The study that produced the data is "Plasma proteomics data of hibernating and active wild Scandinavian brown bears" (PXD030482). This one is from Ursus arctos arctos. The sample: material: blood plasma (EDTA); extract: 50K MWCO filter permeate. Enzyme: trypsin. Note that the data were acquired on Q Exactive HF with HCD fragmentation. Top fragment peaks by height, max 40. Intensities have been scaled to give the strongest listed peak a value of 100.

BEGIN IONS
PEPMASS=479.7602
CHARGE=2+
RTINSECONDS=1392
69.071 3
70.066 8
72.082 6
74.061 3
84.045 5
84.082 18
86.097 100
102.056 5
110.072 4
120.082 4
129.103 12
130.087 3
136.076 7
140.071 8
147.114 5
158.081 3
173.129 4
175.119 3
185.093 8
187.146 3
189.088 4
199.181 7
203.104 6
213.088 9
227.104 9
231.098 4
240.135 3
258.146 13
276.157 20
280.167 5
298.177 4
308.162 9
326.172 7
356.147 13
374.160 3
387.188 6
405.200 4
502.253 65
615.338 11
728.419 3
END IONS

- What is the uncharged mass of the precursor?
  A neutral mass of 957.506 Da follows from (m/z − 1.00728) × 2.

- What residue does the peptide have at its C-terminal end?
  It is lysine (K).

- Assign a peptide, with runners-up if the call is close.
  {"ETIIPEEK": "99%"}

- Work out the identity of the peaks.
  {"y1 +K": 147.114, "y2 +E": 276.157, "y3 +E": 405.200, "y4 +P": 502.253, "y5 +I": 615.338, "y6 +I": 728.419, "b2 +ET": 231.098, "y1-H2O": 129.103, "y1-NH3": 130.087, "y2-H2O": 258.146, "y3-H2O": 387.188, "b2-H2O": 213.088, "b3-H2O": 326.172, "a1": 102.056, "a2": 203.104, "int PE": 227.104, "int PEE": 356.147, "imm. P": 70.066, "imm. T": 74.061, "imm. E-H2O": 84.045, "imm. K-NH3": 84.082, "imm. L/I": 86.097}

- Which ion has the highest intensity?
  The signal at m/z 86.097 is annotated imm. L/I: the immonium ion of leucine or isoleucine.

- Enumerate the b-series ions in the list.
  b2.

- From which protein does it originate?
  Mimecan (OGN, A0A384C2K8, Ursus maritimus), residues 125 to 132.

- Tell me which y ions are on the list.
  y1, y2, y3, y4, y5 and y6.